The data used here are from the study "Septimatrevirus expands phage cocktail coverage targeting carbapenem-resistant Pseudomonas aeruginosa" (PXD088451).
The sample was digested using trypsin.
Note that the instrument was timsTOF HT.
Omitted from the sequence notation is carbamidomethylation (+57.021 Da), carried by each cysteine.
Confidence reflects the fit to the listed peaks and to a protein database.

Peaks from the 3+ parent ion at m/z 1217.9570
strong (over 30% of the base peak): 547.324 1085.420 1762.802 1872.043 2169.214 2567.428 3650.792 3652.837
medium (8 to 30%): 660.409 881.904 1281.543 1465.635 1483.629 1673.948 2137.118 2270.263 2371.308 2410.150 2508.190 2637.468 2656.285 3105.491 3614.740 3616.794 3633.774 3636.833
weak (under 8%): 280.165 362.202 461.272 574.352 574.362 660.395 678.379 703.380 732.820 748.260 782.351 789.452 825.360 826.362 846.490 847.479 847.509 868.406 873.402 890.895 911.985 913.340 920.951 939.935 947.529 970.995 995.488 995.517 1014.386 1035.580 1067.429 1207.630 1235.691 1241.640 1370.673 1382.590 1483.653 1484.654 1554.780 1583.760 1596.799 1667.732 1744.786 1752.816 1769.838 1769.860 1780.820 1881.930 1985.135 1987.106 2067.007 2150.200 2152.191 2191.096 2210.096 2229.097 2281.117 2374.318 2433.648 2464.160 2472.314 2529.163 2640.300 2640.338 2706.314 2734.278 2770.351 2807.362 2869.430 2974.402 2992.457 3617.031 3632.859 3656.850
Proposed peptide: SGSAM[+15.9949]DSNFTAPVTTPSIPTPIQFLQTWLPGFVK
Est. probability: 0.90
Lower-ranked matches: none
Theoretical neutral mass: 3650.8331 Da
Error: +4.4 ppm
Share of listed intensity explained: 54%
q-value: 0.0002
From protein: Capsid and scaffold protein (A0A6M4B771)
Protein positions: 59-92
Order not shown by the fragments: S1-F9, P16-S17, P19-T20, P21-F24, L25-Q26, P30-K34
Peak identities:
547.324 → y5
660.409 → y6
748.260 → b8-H2O
846.490 → y7
913.340 → b9
947.529 → y8
1014.386 → b10
1085.420 → b11
1235.691 → y22++
1281.543 → b13
1382.590 → b14
1465.635 → b15-H2O
1483.629 → b15
1667.732 → b17
1673.948 → y14
1752.816 → a18
1762.802 → b18-H2O
1780.820 → b18
1872.043 → y16
1985.135 → y17
2152.191 → y19-NH3
2169.214 → y19
2270.263 → y20
2371.308 → y21
2464.160 → b24
2567.428 → y23
2974.402 → b28-H2O
2992.457 → b28